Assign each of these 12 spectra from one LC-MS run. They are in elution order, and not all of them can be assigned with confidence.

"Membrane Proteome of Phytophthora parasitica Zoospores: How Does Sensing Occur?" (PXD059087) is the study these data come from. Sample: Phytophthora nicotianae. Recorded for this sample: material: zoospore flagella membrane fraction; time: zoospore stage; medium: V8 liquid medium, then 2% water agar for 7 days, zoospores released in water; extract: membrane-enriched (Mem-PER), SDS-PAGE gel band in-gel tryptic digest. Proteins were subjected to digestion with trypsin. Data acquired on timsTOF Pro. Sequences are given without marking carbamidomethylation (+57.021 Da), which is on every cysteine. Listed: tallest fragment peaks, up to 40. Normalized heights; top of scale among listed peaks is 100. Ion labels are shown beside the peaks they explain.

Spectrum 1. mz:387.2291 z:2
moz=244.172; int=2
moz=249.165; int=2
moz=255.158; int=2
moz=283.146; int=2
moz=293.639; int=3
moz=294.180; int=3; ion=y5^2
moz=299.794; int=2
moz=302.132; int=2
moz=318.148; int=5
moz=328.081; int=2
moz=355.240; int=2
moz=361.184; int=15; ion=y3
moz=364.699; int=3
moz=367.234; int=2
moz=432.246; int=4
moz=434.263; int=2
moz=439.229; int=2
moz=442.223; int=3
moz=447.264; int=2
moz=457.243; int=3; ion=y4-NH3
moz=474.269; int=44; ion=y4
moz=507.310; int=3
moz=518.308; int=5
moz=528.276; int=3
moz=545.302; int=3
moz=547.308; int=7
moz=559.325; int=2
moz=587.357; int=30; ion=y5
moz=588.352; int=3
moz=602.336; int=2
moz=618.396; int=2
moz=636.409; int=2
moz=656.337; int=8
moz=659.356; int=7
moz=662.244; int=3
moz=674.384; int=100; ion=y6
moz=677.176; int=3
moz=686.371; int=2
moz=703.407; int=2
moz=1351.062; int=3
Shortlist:
- VSILEGR (medium, 80%)

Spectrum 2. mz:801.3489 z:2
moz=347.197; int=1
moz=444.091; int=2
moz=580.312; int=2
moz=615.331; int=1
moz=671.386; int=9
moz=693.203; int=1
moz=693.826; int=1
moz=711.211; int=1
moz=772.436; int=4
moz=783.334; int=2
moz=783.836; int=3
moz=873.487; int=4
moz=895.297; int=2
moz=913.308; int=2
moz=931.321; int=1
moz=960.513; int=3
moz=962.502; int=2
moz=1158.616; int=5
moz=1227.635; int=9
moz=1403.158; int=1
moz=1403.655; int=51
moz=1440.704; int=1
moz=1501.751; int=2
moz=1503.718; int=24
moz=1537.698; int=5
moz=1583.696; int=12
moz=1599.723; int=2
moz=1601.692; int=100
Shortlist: none found

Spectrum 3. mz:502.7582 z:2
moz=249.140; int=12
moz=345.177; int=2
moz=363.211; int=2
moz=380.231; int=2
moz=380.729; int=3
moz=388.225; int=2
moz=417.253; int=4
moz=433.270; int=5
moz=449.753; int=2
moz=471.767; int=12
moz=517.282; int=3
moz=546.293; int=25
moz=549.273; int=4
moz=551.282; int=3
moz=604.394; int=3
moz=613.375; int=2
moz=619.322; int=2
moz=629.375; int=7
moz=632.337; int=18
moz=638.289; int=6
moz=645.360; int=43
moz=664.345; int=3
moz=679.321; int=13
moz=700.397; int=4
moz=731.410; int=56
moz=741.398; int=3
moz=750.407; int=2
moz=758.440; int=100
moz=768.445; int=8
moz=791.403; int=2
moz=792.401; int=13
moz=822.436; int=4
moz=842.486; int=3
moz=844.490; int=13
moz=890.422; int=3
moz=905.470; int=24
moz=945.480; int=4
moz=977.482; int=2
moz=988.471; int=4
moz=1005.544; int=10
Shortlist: no confident match

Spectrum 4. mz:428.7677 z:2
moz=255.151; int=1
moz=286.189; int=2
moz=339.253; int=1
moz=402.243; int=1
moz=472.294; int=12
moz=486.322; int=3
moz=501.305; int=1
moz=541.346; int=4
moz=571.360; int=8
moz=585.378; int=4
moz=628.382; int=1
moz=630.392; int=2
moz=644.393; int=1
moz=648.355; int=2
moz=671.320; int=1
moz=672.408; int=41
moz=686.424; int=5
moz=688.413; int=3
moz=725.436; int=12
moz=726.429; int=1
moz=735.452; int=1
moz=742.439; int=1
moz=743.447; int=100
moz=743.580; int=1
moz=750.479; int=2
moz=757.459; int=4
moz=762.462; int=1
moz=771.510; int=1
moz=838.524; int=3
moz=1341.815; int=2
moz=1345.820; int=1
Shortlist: not identified

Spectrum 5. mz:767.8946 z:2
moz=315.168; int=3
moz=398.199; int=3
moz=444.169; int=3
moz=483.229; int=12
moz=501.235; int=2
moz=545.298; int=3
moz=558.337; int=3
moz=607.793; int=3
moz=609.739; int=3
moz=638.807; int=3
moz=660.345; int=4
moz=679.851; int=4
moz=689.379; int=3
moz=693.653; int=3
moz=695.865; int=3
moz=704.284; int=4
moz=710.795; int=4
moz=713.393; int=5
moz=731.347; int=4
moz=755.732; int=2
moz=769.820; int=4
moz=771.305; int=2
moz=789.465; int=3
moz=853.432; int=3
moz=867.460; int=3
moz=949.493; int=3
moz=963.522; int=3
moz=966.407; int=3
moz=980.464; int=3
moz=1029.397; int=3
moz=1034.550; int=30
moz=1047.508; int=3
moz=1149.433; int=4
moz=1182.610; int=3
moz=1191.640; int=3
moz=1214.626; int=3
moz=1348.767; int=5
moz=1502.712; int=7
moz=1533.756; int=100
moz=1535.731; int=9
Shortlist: unknown

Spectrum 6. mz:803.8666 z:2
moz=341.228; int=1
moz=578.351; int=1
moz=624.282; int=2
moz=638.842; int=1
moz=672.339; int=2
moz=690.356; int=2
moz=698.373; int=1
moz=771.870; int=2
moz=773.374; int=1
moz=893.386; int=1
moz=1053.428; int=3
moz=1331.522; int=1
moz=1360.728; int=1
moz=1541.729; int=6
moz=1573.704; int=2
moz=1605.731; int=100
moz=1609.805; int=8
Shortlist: no reliable match

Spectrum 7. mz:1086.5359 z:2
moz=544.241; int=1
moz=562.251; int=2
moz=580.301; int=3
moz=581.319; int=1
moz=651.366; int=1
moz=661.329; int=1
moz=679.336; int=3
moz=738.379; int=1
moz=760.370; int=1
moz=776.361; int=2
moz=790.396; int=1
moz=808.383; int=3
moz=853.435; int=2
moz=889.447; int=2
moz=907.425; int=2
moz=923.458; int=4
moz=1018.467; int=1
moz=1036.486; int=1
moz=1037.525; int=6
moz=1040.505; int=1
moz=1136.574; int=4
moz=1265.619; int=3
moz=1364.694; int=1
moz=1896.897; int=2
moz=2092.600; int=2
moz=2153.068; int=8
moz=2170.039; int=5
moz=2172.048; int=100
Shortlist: unknown

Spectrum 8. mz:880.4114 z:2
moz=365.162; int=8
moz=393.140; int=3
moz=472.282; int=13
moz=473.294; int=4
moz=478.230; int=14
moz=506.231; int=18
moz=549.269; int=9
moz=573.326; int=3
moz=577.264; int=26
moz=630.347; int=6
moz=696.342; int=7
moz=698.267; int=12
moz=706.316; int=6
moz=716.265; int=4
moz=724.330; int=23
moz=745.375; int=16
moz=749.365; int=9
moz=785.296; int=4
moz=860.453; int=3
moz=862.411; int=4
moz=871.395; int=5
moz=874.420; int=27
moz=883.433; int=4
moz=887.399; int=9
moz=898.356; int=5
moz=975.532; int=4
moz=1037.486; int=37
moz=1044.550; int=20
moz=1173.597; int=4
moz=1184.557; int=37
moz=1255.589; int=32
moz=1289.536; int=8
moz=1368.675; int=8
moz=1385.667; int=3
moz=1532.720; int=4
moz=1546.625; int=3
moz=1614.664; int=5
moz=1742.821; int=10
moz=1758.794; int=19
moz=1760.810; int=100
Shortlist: no confident match

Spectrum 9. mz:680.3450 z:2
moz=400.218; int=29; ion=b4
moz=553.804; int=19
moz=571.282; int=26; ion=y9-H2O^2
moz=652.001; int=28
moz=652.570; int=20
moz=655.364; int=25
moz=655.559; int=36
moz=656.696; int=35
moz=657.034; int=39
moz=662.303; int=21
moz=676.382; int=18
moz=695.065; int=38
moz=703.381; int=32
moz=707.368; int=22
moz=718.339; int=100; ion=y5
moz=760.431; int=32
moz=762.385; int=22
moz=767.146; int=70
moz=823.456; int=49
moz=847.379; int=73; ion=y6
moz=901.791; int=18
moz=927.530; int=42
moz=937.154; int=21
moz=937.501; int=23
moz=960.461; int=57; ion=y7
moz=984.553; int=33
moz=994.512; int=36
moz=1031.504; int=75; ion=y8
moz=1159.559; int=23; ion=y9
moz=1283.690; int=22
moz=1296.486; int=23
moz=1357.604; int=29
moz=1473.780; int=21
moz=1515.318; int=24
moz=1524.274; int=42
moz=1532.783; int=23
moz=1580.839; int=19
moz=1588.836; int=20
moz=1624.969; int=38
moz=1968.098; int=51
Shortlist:
- SLQALEPEMWR (fairly high, 95%)
Theoretical neutral mass: 1358.6653 Da

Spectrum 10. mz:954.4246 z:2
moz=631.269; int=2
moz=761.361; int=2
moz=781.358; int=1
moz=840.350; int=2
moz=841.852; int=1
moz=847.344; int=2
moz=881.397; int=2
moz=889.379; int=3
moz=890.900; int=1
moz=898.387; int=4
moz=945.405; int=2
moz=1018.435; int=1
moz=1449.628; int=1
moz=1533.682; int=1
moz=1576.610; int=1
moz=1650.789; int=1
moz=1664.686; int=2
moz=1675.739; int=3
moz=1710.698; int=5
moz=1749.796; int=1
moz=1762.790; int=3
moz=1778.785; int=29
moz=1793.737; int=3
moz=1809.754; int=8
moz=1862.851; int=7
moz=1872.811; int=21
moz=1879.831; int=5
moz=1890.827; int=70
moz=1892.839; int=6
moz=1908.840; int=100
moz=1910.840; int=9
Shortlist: no confident match

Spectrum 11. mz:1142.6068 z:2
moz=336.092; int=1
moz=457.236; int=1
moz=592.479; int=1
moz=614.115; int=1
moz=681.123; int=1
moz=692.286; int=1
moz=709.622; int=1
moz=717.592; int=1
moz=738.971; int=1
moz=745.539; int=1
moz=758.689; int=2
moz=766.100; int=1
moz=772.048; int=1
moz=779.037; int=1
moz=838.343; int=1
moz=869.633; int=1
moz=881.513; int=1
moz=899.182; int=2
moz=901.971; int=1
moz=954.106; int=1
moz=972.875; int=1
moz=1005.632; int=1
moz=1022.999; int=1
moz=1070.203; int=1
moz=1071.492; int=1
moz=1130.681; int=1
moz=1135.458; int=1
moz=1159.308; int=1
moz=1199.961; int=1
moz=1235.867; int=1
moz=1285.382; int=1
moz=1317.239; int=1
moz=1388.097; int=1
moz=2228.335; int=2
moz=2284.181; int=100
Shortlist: none found

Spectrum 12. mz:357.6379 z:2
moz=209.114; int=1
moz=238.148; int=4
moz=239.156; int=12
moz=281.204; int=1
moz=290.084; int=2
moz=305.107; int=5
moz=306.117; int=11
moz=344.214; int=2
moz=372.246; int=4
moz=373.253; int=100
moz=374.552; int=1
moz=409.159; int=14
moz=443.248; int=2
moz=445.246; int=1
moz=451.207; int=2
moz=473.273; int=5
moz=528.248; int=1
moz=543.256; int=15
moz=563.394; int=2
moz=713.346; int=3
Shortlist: not identified